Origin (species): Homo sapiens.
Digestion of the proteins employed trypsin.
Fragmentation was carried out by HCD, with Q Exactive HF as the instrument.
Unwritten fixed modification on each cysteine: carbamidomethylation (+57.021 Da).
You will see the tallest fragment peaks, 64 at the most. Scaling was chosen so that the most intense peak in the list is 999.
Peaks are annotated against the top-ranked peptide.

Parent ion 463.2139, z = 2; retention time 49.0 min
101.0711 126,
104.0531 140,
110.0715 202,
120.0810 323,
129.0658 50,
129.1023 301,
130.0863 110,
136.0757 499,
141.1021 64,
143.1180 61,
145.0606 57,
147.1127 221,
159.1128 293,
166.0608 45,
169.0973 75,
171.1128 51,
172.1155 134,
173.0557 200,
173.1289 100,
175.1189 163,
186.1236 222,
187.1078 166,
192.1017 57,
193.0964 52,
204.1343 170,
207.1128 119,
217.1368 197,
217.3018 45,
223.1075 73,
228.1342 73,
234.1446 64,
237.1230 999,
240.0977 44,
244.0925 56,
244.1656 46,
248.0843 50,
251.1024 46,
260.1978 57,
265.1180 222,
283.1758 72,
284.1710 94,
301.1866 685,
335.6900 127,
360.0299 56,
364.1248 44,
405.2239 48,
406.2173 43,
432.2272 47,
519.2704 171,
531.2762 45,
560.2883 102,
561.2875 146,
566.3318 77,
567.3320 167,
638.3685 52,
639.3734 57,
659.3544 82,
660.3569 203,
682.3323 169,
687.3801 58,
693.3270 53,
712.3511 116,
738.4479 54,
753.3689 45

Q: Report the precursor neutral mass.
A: 924.413 Da, the result of (m/z minus 1.00728) times 2.

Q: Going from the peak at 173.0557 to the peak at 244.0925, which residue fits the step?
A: A residue mass of 71.0371, that of alanine (A), matches the observed gap of 71.0368.

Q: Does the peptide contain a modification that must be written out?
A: No.

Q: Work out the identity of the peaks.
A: 175.1189: y1 | 405.2239: y3 | 519.2704: y4 | 682.3323: y5 | 753.3689: y6 | 173.0557: b2 | 244.0925: b3 | 145.0606: a2 | 104.0531: imm(M) | 136.0757: imm(Y)

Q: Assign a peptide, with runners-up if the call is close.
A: DGAYNMVR, 0.99
Probable second peptide in the scan: TYVGAMPGK/2 at m/z 462.24, with 147.1127: y1 | 204.1343: y2 | 265.1180: b2 | 301.1866: y3 | 432.2272: y4 | 560.2883: y6 | 659.3544: y7